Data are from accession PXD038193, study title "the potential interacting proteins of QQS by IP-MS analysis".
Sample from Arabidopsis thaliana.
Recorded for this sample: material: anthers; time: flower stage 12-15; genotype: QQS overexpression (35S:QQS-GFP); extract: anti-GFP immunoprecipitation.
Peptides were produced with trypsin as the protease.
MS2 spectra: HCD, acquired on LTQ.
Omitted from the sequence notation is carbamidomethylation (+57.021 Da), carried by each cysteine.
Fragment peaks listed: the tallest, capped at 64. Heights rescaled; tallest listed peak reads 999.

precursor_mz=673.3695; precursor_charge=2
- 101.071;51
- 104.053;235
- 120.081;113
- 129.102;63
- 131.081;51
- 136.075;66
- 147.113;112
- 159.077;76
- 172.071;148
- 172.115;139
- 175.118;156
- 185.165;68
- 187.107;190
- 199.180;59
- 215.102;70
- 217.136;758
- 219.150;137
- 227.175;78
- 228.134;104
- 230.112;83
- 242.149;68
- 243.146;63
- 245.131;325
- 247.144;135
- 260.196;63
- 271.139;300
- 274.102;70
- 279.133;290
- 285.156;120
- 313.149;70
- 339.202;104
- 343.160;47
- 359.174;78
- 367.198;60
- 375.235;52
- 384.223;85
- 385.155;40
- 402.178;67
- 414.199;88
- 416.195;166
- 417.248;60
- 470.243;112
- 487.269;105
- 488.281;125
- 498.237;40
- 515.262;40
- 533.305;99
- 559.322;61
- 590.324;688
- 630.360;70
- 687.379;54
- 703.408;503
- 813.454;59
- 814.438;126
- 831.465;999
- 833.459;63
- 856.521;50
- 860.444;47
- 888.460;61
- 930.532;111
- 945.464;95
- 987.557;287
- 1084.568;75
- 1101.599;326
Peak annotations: y1 +R at 175.12; y3 +TV at 375.24; y5 +GT at 533.31; y6 +G at 590.32; y7 +L at 703.41; y8 +Q at 831.47; y9 +V at 930.53; y10 +G at 987.56; y11 +N at 1101.60; b2 +ML at 245.13; b3 +N at 359.17; b4 +G at 416.20; b5 +V at 515.26; y8-H2O at 813.45; y8-NH3 at 814.44; y11-NH3 at 1084.57; b5-NH3 at 498.24; a2 at 217.14; a5 at 487.27; int(GT-CO) at 131.08; int(GT) at 159.08; int(NG) at 172.07; int(LN) at 228.13; int(QL) at 242.15; int(NGV) at 271.14; int(LNG) at 285.16; int(LNGV) at 384.22; Q immonium at 101.07; M immonium at 104.05
Possible identities:
  MLNGVQLGGTTVR: 0.99
Mods: none
Chemical formula: C56H100N18O18S
Calculated monoisotopic mass: 1344.7184 Da
Explained intensity: 67%
Precursor neutral mass: 1344.724 Da
Order not shown by the fragments: M1-L2, G9-T10, T11-V12